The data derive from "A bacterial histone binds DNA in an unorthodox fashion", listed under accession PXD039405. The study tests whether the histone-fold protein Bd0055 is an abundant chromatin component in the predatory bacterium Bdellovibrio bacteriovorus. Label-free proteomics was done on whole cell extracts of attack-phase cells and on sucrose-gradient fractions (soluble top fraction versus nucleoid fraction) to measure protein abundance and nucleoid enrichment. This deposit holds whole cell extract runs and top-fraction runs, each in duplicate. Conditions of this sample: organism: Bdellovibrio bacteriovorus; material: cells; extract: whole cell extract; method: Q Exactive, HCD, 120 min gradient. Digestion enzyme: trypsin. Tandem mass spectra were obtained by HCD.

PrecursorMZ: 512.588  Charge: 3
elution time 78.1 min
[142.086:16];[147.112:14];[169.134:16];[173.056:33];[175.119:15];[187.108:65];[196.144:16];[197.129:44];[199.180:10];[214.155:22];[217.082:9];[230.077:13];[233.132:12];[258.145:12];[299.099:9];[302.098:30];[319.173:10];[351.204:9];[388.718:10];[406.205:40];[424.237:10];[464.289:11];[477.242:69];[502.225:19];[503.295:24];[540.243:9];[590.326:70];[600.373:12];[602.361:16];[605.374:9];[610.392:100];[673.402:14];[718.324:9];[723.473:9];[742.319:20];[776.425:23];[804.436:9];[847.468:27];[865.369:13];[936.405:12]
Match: QINDSMAK(+58.01)LASGSR [0.75]
Measured neutral mass: 1534.742 Da
Annotation: [(175.119, "y1"), (214.155, "a2"), (319.173, "y3"), (388.718, "y7 2+"), (406.205, "y4"), (424.237, "y8 2+"), (477.242, "y5"), (540.243, "b5-H2O"), (590.326, "y6"), (742.319, "b7-H2O"), (776.425, "y7"), (847.468, "y8")]